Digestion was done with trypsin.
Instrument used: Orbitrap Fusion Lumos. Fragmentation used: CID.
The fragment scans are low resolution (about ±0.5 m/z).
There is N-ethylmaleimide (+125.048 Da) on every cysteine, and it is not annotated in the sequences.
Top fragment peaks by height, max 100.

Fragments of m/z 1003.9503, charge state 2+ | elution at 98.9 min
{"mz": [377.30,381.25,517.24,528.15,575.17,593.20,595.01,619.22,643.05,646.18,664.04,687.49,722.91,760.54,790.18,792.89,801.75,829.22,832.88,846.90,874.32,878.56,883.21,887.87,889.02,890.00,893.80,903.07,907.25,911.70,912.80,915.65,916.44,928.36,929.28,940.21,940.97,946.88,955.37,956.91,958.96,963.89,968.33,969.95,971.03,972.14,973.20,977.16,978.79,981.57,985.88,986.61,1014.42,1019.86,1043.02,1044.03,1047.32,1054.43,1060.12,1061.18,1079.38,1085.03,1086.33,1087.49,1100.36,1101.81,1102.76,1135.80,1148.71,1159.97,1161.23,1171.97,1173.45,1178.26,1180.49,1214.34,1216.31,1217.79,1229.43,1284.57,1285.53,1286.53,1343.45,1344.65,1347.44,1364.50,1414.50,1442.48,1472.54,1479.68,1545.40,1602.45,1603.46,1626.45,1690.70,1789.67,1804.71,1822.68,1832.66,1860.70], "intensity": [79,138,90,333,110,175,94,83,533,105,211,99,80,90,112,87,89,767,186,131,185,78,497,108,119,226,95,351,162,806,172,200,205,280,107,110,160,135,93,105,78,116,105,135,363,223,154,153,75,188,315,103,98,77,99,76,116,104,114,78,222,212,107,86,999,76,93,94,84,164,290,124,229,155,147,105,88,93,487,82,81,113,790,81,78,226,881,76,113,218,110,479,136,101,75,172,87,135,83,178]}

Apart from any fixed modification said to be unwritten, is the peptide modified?
The answer is no.

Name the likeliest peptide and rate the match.
AIGYGMANEGDVWDFYAK - near certain

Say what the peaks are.
528.15  y4+
643.05  y5+
829.22  y6+
928.36  y7+
1100.36  y9+
1229.43  y10+
1343.45  y11+
1414.50  y12+
1545.40  y13+
1602.45  y14+
801.75  y14++
883.21  y15++
1822.68  y16+
911.70  y16++
968.33  y17++
593.20  b6+
907.25  b9+
1079.38  b11+
1178.26  b12+
1364.50  b13+
1626.45  b15+
1789.67  b16+
1860.70  b17+
575.17  b6-H2O+
646.18  b7-H2O+
1347.44  b13-NH3+
377.30  a4+
1832.66  a17+
929.28  y7+ isotope
1344.65  y11+ isotope
1603.46  y14+ isotope

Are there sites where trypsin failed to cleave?
There are none.